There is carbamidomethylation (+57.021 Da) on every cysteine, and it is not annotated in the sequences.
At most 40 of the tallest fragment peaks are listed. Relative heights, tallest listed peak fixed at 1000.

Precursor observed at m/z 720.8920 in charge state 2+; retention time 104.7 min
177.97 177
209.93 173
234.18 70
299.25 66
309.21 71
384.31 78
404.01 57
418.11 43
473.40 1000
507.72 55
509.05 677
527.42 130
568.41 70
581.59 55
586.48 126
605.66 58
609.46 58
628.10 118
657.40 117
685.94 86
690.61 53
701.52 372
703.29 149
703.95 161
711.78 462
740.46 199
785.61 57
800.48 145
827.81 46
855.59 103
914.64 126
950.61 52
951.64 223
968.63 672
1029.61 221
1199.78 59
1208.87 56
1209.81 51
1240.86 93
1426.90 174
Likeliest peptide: AGIGLDNVDIPAASK (99%)
Mods: none
Calculated monoisotopic mass: 1439.7620 Da
Share of listed intensity explained: 62%
Bond coverage: 9 of 14
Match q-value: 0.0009
Source protein: D-3-phosphoglycerate dehydrogenase (serA1, A0A975B6E4)
Position in protein: 71-85
Assignments:
y2: 234.18
y5: 473.40
y6: 586.48
y7: 701.52
y8: 800.48
y9: 914.64
y10: 1029.61
y12: 1199.78
b4: 299.25
b6: 527.42
b8: 740.46
b9: 855.59
b10: 968.63
y6-H2O: 568.41
b10-H2O: 950.61
b10-NH3: 951.64
a5: 384.31
precursor-H2O 2+: 711.78

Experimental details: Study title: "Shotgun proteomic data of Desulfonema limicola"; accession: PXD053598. Sample origin: Desulfonema limicola str. Jadebusen. Conditions of this sample: strain: Jadebusen; material: cells; extract: whole-cell urea/thiourea lysate, tryptic in-solution digest (shotgun). Enzymatic digestion was performed using trypsin. The spectra were recorded on Bruker Daltonics amaZon series. The fragment scans are low resolution (about ±0.5 m/z).